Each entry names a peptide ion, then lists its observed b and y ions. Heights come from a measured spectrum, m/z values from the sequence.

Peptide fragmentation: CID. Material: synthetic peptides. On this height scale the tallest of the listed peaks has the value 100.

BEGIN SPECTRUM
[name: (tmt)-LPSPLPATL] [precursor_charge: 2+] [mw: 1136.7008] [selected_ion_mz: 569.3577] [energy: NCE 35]
mass	Int.	ion
233.150	6.0	y2
343.254	3.0	b1
401.239	72.0	y4
527.339	6.0	b3
611.376	5.0	y6
737.476	100.0	b5
795.461	4.0	y8
905.566	9.0	b7
END SPECTRUM

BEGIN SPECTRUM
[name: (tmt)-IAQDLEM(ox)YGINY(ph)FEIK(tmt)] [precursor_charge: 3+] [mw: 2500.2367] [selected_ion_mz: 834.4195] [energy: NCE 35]
mass	Int.	ion
343.254	19.6	b1
376.276	100.0	y1
414.291	7.1	b2
489.360	76.8	y2
504.754	8.9	y5^2
542.350	5.4	b3
561.775	16.1	y6^2
618.402	64.3	y3
646.828	25.0	y8^2
657.377	14.3	b4
728.360	55.4	y9^2
765.471	82.1	y4
770.461	42.9	b5
801.877	33.9	y10^2
866.399	14.3	y11^2
899.504	28.6	b6
922.941	7.1	y12^2
980.454	3.6	y13^2
1008.500	46.4	y5
1044.484	3.6	y14^2
1046.539	33.9	b7
1080.002	7.1	y15^2
1122.543	46.4	y6
1209.602	35.7	b8
1235.627	5.4	y7
1266.624	21.4	b9
1292.649	17.9	y8
1379.708	28.6	b10
1493.751	5.4	b11
END SPECTRUM

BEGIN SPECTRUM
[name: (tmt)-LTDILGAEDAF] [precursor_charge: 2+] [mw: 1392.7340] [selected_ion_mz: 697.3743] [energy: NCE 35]
mass	Int.	ion
352.150	4.5	y3
444.302	18.2	b2
481.193	18.2	y4
552.230	4.5	y5
559.329	4.5	b3
609.251	22.7	y6
672.413	50.0	b4
722.336	22.7	y7
785.497	95.4	b5
842.518	27.3	b6
913.556	100.0	b7
1042.598	27.3	b8
1157.625	18.2	b9
1228.662	4.5	b10
END SPECTRUM

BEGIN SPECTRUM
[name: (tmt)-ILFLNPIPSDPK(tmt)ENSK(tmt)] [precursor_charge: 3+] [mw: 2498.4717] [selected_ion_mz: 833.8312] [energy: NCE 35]
mass	Int.	ion
343.254	3.0	b1
456.338	4.0	b2
577.351	2.0	y3
580.856	100.0	y6^2
603.407	7.0	b3
706.393	1.0	y4
716.491	8.0	b4
730.411	19.0	y9^2
892.501	3.0	y12^2
949.043	3.0	y13^2
962.071	1.0	b13^2
1022.578	3.0	y14^2
1040.671	6.0	b7
1079.120	2.0	y15^2
1160.704	4.0	y6
1339.782	18.0	b10
1459.816	7.0	y9
END SPECTRUM

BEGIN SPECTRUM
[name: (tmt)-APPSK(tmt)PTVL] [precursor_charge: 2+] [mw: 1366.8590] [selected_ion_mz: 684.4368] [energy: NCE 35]
mass	Int.	ion
231.170	2.0	y2
301.207	35.0	b1
398.260	2.0	b2
429.271	4.0	y4
470.305	18.0	b5^2
485.810	6.0	y7^2
534.337	100.0	y8^2
569.355	11.0	b7^2
582.345	2.0	b4
618.889	38.0	b8^2
786.529	2.0	y5
873.561	4.0	y6
939.603	3.0	b5
970.613	9.0	y7
1067.666	83.0	y8
END SPECTRUM

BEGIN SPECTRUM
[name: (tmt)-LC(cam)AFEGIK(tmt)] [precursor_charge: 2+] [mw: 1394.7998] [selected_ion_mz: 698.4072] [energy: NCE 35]
mass	Int.	ion
343.254	30.0	b1
376.276	47.0	y1
411.750	6.0	y5^2
489.360	10.0	y2
503.285	36.0	b2
546.381	100.0	y3
574.322	30.0	b3
675.424	34.0	y4
721.390	27.0	b4
822.492	56.0	y5
850.433	74.0	b5
893.529	36.0	y6
907.455	32.0	b6
1020.539	43.0	b7
1053.560	73.0	y7
END SPECTRUM

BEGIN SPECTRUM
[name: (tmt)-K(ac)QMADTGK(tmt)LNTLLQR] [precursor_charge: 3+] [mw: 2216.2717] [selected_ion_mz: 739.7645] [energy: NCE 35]
mass	Int.	ion
372.722	4.0	y6^2
400.276	12.0	b1
416.262	3.0	y3
473.747	3.0	b6^2
528.334	9.0	b2
529.346	6.0	y4
607.893	3.0	y8^2
630.393	4.0	y5
636.404	5.0	y9^2
659.375	9.0	b3
680.887	18.0	b8^2
686.927	87.0	y10^2
730.412	5.0	b4
744.436	10.0	y6
779.959	4.0	y12^2
794.450	12.0	b10^2
845.439	100.0	b5
857.520	7.0	y7
901.516	35.0	b12^2
909.509	20.0	y14^2
946.487	3.0	b6
958.058	23.0	b13^2
1003.508	2.0	b7
1022.087	23.0	b14^2
1214.778	2.0	y8
1271.800	1.0	y9
1372.847	2.0	y10
END SPECTRUM

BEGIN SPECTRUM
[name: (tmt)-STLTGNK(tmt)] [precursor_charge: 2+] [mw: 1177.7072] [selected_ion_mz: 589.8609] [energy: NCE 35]
mass	Int.	ion
317.202	32.0	b1
376.276	62.0	y1
381.240	1.0	y5^2
418.250	38.0	b2
431.763	3.0	y6^2
490.319	22.0	y2
531.334	77.0	b3
547.340	89.0	y3
632.382	42.0	b4
648.388	100.0	y4
689.403	20.0	b5
761.472	65.0	y5
803.446	35.0	b6
862.520	69.0	y6
END SPECTRUM